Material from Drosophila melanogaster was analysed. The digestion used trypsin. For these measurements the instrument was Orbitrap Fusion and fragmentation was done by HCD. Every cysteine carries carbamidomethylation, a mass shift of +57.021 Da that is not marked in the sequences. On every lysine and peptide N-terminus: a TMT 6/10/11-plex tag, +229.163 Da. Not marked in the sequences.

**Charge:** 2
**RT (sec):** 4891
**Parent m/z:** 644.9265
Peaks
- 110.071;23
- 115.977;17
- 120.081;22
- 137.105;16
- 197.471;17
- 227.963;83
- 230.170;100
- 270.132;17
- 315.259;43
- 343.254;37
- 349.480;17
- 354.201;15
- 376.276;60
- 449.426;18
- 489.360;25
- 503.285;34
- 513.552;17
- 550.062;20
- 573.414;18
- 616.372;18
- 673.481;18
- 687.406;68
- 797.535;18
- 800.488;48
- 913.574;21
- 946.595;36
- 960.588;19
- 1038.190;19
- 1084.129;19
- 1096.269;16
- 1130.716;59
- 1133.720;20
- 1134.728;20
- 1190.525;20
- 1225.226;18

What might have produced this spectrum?
LCLALLK
Confidence: 0.99
Other candidates: n/a

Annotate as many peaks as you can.
376.28 = y1 | 489.36 = y2 | 673.48 = y4 | 946.60 = y6 | 343.25 = b1 | 503.29 = b2 | 616.37 = b3 | 687.41 = b4 | 800.49 = b5 | 913.57 = b6 | 315.26 = a1 | 230.17 = intact tag